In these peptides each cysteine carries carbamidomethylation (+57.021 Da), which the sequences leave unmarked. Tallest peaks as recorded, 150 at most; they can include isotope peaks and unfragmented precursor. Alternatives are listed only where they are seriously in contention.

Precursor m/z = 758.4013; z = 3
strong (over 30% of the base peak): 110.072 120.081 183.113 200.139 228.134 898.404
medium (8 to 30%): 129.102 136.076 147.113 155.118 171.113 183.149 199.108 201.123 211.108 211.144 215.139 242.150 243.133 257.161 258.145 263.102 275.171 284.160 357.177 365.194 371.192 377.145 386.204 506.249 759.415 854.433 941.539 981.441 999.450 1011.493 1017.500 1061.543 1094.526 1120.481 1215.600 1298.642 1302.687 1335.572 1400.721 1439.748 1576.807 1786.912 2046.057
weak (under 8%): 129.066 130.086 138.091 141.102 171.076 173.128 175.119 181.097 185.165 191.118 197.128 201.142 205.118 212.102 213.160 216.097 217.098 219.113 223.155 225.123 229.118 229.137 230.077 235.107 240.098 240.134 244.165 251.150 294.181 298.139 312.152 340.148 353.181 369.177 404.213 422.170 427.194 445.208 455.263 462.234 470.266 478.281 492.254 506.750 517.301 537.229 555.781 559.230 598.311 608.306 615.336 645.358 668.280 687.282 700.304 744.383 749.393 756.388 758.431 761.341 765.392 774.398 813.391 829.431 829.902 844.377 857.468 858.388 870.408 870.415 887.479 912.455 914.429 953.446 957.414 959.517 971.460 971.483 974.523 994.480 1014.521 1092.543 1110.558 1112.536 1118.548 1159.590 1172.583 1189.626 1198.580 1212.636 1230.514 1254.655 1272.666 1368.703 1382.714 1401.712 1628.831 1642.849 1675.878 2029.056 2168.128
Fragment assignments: 110.07 -> H immonium; 129.10 -> y1-H2O; 130.09 -> y1-NH3; 138.09 -> y2(2+); 147.11 -> y1; 200.14 -> a2; 201.14 -> a2 13C; 211.11 -> b2-NH3; 228.13 -> b2; 229.14 -> b2 13C; 257.16 -> y2-H2O; 258.15 -> y2-NH3; 275.17 -> y2; 340.15 -> b3-NH3; 353.18 -> ELQ-H2O internal; 357.18 -> b3; 365.19 -> QVH internal; 371.19 -> ELQ internal; 386.20 -> y3-H2O; 404.21 -> y3; 478.28 -> LQVH internal; 517.30 -> y4; 645.36 -> y5; 756.39 -> y6-H2O; 774.40 -> y6; 829.43 -> y14-H2O(2+); 887.48 -> y7; 974.52 -> y8; 1014.52 -> y17-H2O(2+); 1061.54 -> y9; 1172.58 -> y10-NH3; 1212.64 -> b10; 1302.69 -> y11; 1368.70 -> b12-H2O; 1439.75 -> y12; 1576.81 -> y13; 1628.83 -> b14; 1675.88 -> y14; 1786.91 -> y15-NH3; 2046.06 -> y17
Possible identities:
1. NLELQVHHLQSSLEQLEQK 99%
Molecular formula: C98H161N29O33
Calculated mass: 2272.1812 Da
Matched intensity: 37%
Protein's organism: Spodoptera frugiperda
Measured neutral mass: 2272.182 Da
Order taken from the database: N1-L2, L4-Q5, L9-Q10

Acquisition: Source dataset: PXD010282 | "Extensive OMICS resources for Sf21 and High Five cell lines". The study covers Spodoptera frugiperda and Trichoplusia ni. Conditions of this sample: strain: Sf21; material: cells; extract: tryptic peptides, high pH reversed-phase prefractionated; method: MaxQuant Andromeda peak list, HCD FTMS. The enzyme used for digestion was trypsin. Note that fragments of known charge are reported as if singly charged.